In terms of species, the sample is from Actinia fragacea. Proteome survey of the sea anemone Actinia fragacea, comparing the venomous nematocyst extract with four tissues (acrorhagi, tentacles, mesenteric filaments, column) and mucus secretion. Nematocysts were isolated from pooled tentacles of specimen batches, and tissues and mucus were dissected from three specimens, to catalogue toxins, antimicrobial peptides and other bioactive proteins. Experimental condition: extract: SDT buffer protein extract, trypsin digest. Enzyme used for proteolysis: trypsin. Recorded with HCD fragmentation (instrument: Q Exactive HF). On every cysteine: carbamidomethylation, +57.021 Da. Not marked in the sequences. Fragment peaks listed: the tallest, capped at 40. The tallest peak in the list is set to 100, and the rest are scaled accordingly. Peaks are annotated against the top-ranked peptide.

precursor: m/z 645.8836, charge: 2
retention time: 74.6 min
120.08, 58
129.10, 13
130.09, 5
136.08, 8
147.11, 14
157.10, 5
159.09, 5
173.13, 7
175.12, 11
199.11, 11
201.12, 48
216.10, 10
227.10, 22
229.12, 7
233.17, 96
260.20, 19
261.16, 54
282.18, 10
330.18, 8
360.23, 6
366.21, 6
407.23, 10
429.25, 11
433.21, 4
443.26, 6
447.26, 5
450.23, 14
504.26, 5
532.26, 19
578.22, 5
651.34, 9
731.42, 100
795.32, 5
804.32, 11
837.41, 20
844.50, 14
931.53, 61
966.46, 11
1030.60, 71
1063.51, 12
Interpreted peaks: [(175.12, "y1 +R"), (731.42, "y6"), (366.21, "y6++"), (844.50, "y7 +L"), (931.53, "y8 +S"), (1030.60, "y9 +V"), (261.16, "b2 +FI"), (360.23, "b3 +V"), (447.26, "b4 +S"), (429.25, "b4-H2O"), (233.17, "a2"), (173.13, "int(SL-CO)"), (201.12, "int(SL)"), (120.08, "Imm-F")]
What it could be:
#1 FIVSLPNFVVR	99%
Precursor mass error: +2.4 ppm
Share of listed intensity explained: 67%
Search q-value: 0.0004
From protein: Proteasome subunit beta (LOC116289355, A0A6P8HAD0)
Measured neutral mass: 1289.753 Da
Residues the ladder does not order: F1-I2, P6-V10